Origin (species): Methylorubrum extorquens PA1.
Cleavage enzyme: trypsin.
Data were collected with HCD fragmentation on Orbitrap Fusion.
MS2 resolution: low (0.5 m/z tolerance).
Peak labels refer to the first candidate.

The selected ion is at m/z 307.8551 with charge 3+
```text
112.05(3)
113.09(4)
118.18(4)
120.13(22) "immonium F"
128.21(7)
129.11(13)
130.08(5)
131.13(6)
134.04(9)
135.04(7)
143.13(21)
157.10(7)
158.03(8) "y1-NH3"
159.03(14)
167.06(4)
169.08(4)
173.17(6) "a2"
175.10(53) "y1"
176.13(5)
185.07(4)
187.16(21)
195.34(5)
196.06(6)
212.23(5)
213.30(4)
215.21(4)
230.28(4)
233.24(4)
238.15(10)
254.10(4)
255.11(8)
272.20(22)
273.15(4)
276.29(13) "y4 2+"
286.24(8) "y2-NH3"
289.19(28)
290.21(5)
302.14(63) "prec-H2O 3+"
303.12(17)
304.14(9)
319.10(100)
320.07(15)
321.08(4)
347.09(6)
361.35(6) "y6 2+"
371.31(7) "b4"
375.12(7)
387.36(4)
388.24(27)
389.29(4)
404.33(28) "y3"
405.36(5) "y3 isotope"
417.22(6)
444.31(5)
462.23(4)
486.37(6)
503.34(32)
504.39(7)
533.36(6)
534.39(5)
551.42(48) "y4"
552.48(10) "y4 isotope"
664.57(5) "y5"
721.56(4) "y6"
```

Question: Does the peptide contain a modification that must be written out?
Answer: The answer is no.

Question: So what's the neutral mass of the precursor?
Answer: 920.543 Da, i.e. (m/z − 1.00728) × 3.

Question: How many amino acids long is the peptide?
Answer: Peptide length = 8 residues.

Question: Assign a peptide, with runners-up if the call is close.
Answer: VTGLFTKR
Chance of being right: 0.99

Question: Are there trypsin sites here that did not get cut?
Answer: Missed after K7; count 1.